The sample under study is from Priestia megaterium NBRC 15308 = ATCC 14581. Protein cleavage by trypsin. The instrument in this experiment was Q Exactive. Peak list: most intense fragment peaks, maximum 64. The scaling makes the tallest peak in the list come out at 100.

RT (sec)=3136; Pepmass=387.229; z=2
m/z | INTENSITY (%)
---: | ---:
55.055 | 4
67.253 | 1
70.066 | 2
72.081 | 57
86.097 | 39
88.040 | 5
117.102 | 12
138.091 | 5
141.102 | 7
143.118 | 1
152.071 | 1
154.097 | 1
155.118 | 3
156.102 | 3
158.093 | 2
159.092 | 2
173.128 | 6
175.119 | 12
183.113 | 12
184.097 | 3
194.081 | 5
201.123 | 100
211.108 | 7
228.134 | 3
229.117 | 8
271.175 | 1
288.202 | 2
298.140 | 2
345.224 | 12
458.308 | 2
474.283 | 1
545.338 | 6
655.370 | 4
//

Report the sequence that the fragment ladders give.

A neutral mass of 772.443 Da follows from the precursor at m/z 387.229 with charge 2+.

y series, C-terminal end first, starting from the mass of water plus a proton (19.018):
y1 175.119: +156.101 = R
y2 288.202: +113.083 = L/I
y3 345.224: +57.022 = G
y4 458.308: +113.084 = L/I
y5 545.338: +87.030 = S
Between the last y ion and the whole peptide (MH+): 228.11 = perhaps D + L/I, or E + V, or M + P (order unknown)

Together the steps give [228.11 Da]SLGLR, with each open stretch written as its mass. I and L are not distinguished.

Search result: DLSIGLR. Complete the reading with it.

228.11 = DL (calculated 228.111)
Its calculated mass is 772.444 Da, and the precursor gives 772.443.

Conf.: 99%
Fragment ions: 86.097 [immonium L/I], 88.040 [a1+], 158.093 [y1-NH3+], 175.119 [y1+], 201.123 [a2+], 211.108 [b2-H2O+], 229.117 [b2+], 271.175 [y2-NH3+], 288.202 [y2+], 298.140 [b3-H2O+], 345.224 [y3+], 458.308 [y4+], 545.338 [y5+]